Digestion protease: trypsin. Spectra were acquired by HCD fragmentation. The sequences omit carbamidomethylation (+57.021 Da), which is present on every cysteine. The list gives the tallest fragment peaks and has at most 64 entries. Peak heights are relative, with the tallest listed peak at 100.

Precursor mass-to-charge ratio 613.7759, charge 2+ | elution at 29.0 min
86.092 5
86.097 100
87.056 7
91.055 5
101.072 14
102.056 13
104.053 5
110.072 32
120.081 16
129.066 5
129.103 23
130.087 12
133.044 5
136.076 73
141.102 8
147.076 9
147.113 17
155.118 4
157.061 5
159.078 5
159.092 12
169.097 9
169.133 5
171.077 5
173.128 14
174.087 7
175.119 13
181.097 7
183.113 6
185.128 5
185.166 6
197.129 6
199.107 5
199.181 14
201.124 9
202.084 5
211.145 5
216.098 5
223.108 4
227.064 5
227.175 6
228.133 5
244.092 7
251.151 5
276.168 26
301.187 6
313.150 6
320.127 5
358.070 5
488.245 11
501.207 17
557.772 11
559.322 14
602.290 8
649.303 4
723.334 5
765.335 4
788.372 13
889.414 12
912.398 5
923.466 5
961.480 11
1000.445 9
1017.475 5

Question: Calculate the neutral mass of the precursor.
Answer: 1225.537 Da, from (m/z − 1.00728) × 2.

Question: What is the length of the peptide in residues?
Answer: Length: 10 residues.

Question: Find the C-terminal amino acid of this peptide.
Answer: Residue: arginine (R).

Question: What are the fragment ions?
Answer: imm N (87.056), imm Y (136.076), a2 (147.076), b2-H2O (157.061), imm W (159.092), y1 (175.119), y2 (276.168), b3-H2O (320.127), y4 (488.245), y5 (602.290), y6 (788.372), y7 (889.414)

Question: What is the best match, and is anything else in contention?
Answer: SSYTWNPDTR (99%)